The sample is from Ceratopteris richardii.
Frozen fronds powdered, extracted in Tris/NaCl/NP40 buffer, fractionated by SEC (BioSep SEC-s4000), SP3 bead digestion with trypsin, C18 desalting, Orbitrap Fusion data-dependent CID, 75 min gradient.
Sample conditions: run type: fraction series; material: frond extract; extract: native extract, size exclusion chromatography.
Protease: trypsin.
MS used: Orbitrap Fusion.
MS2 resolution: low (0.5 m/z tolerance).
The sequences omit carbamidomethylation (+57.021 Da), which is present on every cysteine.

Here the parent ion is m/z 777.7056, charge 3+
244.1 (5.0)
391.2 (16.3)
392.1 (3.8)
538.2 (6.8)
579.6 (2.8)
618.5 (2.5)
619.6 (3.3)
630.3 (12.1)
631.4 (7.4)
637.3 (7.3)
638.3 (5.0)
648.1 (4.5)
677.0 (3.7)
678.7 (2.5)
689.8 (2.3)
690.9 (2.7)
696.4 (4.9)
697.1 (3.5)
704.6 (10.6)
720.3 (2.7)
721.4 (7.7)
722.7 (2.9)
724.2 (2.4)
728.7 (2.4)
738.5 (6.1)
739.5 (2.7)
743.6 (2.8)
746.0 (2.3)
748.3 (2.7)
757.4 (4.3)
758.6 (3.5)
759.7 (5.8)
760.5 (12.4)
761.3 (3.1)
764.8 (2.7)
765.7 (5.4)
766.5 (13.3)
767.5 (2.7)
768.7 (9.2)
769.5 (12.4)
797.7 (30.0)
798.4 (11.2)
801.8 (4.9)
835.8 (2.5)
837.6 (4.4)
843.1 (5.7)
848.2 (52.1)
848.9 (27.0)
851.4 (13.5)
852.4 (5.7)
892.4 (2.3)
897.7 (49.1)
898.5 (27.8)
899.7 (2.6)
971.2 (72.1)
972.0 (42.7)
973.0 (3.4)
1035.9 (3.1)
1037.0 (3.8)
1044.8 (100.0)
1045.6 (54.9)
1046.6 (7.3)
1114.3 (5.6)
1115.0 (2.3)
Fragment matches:
mz,ion
630.3,y6
892.4,y8 +YV
704.6,y13²⁺
768.7,y14²⁺ +E
797.7,y15²⁺ +G
848.2,y16²⁺ +T
897.7,y17²⁺ +V
971.2,y18²⁺ +F
1044.8,y19²⁺ +F
391.2,b3 +NEF
538.2,b4 +F
637.3,b5 +V
738.5,b6 +T
801.8,b14²⁺
851.4,b15²⁺ +V
721.4,b6-NH3
392.1,b3 iso1
739.5,b6 iso1
Best hit: NEFFVTGESYAGHYVPAVTSR
P(correct): 0.99
Alternative assignments: none close
Formula: C106H151N27O33; Calculated monoisotopic mass: 2330.0968 Da; Mass error: -0.8 ppm; Explained intensity: 54%; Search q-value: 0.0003; Species: Ceratopteris richardii